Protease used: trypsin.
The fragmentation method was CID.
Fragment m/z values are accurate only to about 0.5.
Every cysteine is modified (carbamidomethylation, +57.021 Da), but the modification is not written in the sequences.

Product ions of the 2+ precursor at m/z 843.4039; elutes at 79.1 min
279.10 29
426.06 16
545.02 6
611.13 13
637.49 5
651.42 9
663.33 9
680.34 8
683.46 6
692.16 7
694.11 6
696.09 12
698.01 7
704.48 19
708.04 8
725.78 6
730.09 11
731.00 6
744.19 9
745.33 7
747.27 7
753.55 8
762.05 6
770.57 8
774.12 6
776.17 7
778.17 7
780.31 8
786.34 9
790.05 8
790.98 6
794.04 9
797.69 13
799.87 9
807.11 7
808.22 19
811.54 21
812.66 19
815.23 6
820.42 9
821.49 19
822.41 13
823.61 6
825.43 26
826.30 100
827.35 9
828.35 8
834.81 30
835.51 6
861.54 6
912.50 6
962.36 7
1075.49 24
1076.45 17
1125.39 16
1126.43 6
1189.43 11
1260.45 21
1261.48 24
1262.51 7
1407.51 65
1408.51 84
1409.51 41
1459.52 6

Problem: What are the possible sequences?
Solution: AGITFATHLYNAM[+15.9949]PY (prob. 98%)

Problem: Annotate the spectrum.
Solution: [(279.10, "y2"), (426.06, "y3"), (611.13, "y5"), (663.33, "y11-18^2"), (704.48, "b13^2"), (774.12, "y6"), (808.22, "y14^2"), (912.50, "b9"), (1075.49, "b10"), (1076.45, "b10 13C"), (1125.39, "y9"), (1126.43, "y9 13C"), (1189.43, "b11"), (1260.45, "b12"), (1407.51, "b13")]